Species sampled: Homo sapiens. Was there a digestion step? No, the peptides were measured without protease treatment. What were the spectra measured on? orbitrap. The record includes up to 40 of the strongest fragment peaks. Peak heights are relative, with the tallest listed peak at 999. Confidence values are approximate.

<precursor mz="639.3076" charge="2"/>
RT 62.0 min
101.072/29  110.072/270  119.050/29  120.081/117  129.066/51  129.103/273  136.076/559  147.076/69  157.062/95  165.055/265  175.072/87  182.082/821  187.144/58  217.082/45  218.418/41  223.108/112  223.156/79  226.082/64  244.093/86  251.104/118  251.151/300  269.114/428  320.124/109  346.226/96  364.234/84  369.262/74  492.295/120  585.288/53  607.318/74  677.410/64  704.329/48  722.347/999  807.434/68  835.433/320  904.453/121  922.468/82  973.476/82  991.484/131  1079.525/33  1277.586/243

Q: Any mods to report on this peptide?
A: No, nothing to report.

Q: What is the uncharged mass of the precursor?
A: Computed: 1276.601 Da. Method: (m/z − 1.00728) × 2.

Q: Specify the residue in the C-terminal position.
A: Y (tyrosine).

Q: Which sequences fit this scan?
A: HLLQDDISSSY
Match probability: 99%

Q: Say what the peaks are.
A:
722.35  b6
182.08  y1
136.08  imm. Y
269.11  y2
835.43  b7
251.15  b2
110.07  imm. H
991.48  b9-H2O
904.45  b8-H2O
492.30  b4
251.10  y2-H2O
346.23  b3-H2O
157.06  int SS-H2O
175.07  int SS
244.09  int QD
364.23  b3
922.47  b8
223.16  a2
607.32  b5
147.08  int SS-CO
807.43  a7
101.07  imm. Q

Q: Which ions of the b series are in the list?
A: b2, b3, b4, b5, b6, b7 and b8.

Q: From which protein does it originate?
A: Stearoyl-CoA desaturase (SCD, O00767), residues 4 to 14.

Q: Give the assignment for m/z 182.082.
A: The signal at m/z 182.082 is annotated y1: the last residue (Y), charge 1+.